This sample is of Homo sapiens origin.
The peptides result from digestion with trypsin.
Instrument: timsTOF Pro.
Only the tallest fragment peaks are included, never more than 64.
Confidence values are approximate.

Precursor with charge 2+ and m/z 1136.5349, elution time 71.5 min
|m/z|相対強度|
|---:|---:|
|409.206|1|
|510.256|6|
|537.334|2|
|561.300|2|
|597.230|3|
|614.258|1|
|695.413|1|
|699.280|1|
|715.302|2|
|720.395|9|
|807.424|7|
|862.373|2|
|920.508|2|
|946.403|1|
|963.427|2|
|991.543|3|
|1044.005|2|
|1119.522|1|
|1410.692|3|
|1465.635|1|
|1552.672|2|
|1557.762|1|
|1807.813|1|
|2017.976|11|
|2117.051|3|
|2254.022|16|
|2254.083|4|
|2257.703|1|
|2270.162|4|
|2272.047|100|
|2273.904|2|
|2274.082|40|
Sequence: GENQGQTFTC[Propionamide]GSALSPITDFK (99%)
Modified residues: propionamide on C10; Chemical formula: C97H150N26O35S; Theoretical neutral mass: 2271.0478 Da; Precursor error: +3.3 ppm; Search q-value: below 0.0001; Protein: A-type potassium channel modulatory protein DPP6 (DPP6, P42658); Species: Homo sapiens; Precursor neutral mass: 2271.055 Da
Fragment annotation: 409.206 y3, 510.256 y4, 720.395 y6, 807.424 y7, 920.508 y8, 991.543 y9, 1410.692 y13, 1557.762 y14, 614.258 b6, 715.302 b7, 862.373 b8, 963.427 b9, 1465.635 b14, 1552.672 b15, 597.230 b6-NH3, 2272.047 precursor